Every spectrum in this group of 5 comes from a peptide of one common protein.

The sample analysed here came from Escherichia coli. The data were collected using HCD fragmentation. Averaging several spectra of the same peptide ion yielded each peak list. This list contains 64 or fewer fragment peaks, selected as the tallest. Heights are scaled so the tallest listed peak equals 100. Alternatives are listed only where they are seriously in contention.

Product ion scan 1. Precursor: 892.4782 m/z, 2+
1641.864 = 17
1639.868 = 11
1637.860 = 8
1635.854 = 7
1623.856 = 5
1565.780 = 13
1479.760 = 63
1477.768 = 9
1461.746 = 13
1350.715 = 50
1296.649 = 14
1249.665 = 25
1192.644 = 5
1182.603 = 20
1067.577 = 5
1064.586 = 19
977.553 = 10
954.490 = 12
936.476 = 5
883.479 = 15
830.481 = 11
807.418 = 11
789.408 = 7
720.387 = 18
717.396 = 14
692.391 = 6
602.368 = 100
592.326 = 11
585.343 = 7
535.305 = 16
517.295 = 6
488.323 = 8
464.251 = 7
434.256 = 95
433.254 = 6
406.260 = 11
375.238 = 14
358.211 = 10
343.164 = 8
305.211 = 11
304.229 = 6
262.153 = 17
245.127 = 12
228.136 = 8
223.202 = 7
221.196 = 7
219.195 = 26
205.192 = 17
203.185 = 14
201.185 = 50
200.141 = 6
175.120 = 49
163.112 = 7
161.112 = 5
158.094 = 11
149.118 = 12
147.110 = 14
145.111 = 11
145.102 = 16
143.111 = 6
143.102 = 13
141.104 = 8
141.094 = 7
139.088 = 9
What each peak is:
158.094 → y1-NH3
175.120 → y1
200.141 → int. NI-CO
228.136 → int. NI
245.127 → y2-NH3
262.153 → y2
305.211 → intact tag
343.164 → int. LDN
358.211 → y3-NH3
375.238 → y3
406.260 → a1
434.256 → b1
488.323 → y4
517.295 → b2-H2O
535.305 → b2
585.343 → y5-NH3
592.326 → b3
602.368 → y5
692.391 → a4
717.396 → y6
720.387 → b4
789.408 → b5-H2O
807.418 → b5
830.481 → y7
883.479 → p-H2O++
936.476 → b6-H2O
954.490 → b6
977.553 → y8
1064.586 → y9
1067.577 → b7
1182.603 → b8
1192.644 → y10
1249.665 → y11
1296.649 → b9
1350.715 → y12
Proposed sequence: [iTRAQ8plex]-ETGQSFLDNILSR - 99%

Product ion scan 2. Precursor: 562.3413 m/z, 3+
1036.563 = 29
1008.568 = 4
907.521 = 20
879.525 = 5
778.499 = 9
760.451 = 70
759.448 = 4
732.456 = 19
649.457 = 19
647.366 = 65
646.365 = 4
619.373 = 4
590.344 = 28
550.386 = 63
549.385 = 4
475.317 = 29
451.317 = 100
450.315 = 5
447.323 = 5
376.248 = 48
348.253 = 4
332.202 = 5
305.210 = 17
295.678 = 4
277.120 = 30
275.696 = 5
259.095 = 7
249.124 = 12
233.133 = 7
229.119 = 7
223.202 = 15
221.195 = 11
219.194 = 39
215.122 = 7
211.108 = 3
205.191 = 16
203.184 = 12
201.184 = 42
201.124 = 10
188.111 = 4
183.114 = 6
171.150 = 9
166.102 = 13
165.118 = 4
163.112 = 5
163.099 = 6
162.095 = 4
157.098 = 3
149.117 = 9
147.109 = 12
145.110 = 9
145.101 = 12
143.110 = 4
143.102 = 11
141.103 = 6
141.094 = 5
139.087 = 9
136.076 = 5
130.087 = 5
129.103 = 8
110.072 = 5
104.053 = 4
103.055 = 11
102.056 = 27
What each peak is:
102.056 → E immonium
201.124 → int. EV-CO
211.108 → int. EV-H2O
229.119 → int. EV
249.124 → int. FE-CO
275.696 → y2++
277.120 → int. FE
305.210 → intact tag
348.253 → a1
376.248 → b1
447.323 → a2
451.317 → y1
475.317 → b2
550.386 → y2
590.344 → b3
619.373 → a4
647.366 → b4
649.457 → y3
732.456 → a5
760.451 → b5
778.499 → y4
879.525 → a6
907.521 → b6
1008.568 → a7
1036.563 → b7
Proposed sequence: [iTRAQ8plex]-AVN[Deamidated]GLFEVVK[iTRAQ8plex] - 99%

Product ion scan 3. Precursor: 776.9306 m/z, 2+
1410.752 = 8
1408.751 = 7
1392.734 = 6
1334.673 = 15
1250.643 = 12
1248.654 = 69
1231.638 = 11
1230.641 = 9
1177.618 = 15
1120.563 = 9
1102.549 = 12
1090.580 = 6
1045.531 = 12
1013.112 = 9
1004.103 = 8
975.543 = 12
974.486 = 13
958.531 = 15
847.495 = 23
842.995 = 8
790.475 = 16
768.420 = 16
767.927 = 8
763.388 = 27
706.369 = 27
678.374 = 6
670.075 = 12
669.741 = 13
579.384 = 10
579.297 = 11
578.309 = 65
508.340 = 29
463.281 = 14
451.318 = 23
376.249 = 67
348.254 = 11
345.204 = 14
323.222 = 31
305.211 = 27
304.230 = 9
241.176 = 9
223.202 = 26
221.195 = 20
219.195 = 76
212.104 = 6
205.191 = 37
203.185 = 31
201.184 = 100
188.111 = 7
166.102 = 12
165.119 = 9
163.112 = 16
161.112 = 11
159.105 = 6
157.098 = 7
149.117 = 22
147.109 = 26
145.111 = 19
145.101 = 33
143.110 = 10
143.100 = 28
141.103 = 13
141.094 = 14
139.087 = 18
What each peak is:
305.211 → intact tag
348.254 → a1
376.249 → b1
451.318 → y1
463.281 → b2
508.340 → y2
578.309 → b3
579.384 → y3
678.374 → a4
706.369 → b4
763.388 → b5
767.927 → p-H2O++
768.420 → p-NH3++
790.475 → y5
847.495 → y6
958.531 → y7-NH3
974.486 → b7
975.543 → y7
1045.531 → b8
1090.580 → y8
1102.549 → b9
1177.618 → y9
Proposed sequence: [iTRAQ8plex]-ASDQGPNAGK[iTRAQ8plex] - 99%

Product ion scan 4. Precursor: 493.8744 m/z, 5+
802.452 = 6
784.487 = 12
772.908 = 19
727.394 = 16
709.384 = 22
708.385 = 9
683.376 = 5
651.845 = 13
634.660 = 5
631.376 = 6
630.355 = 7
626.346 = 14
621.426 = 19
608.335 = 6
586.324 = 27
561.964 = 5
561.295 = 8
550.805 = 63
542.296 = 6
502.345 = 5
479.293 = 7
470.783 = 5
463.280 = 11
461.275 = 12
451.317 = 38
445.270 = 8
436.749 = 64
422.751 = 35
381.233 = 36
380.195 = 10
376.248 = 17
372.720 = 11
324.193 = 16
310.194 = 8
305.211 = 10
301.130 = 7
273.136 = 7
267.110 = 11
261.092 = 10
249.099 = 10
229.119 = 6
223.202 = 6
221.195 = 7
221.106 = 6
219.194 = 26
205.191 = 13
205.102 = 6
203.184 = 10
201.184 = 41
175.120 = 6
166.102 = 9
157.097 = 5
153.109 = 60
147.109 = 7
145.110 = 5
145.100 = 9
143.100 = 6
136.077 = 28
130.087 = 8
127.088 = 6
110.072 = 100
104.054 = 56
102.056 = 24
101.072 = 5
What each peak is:
101.072 → Q immonium
102.056 → E immonium
104.054 → M immonium
110.072 → H immonium
136.077 → Y immonium
229.119 → int. LD
249.099 → int. EH-H2O
267.110 → int. EH
273.136 → int. HY-CO
301.130 → int. HY
305.211 → intact tag
324.193 → b3++
372.720 → b4++
380.195 → int. LEH
436.749 → b5++
451.317 → y1
461.275 → y5++
542.296 → b7-NH3++
550.805 → b7++
561.295 → b12+++
586.324 → b8++
621.426 → y3
630.355 → b3-NH3
634.660 → b14+++
651.845 → b9++
683.376 → y9++
708.385 → b10++
772.908 → b11++
784.487 → y4
Proposed sequence: [iTRAQ8plex]-GREPQLDAMLEHYGIK[iTRAQ8plex] - 99%

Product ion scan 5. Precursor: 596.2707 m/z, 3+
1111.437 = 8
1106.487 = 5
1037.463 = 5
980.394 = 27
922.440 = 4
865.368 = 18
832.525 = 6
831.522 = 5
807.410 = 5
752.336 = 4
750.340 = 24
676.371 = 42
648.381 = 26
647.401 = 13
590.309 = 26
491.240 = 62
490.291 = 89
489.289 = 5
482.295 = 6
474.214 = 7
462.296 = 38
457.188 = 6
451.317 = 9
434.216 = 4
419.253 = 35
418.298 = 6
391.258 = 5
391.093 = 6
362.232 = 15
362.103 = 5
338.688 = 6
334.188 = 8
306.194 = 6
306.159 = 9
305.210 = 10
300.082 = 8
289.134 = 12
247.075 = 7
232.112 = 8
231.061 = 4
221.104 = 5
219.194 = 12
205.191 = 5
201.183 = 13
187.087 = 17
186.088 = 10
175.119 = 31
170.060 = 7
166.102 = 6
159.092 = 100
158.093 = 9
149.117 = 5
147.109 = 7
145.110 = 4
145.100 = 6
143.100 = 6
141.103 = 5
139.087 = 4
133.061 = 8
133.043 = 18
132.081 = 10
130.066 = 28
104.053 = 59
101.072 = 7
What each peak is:
101.072 → Q immonium
104.053 → M immonium
133.043 → C(cam) immonium
158.093 → y1-NH3
159.092 → W immonium
175.119 → y1
186.088 → int. GQ
231.061 → int. DD
247.075 → int. MD
289.134 → y2-NH3
305.210 → intact tag
306.159 → y2
362.103 → int. MDD
362.232 → b1
391.093 → int. DDC[Carbamidomethyl]
391.258 → a2
419.253 → b2
434.216 → y3
462.296 → a3
474.214 → y4-NH3
490.291 → b3
491.240 → y4
590.309 → y5
648.381 → a4
676.371 → b4
750.340 → y6
807.410 → b5
865.368 → y7
922.440 → b6
980.394 → y8
1037.463 → b7
1111.437 → y9
Proposed sequence: [iTRAQ8plex]-GGAWMDDC[Carbamidomethyl]VGQMR - 99%

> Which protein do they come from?
Oligopeptidase A (prlC, P27298).

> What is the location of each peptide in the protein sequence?
ASDQGPNAGK (243-252), AVNGLFEVVK (362-371), GGAWMDDCVGQMR (419-431), ETGQSFLDNILSR (637-649), GREPQLDAMLEHYGIK (664-679).

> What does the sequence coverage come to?
Coverage by residue: 62 of 680 (9%).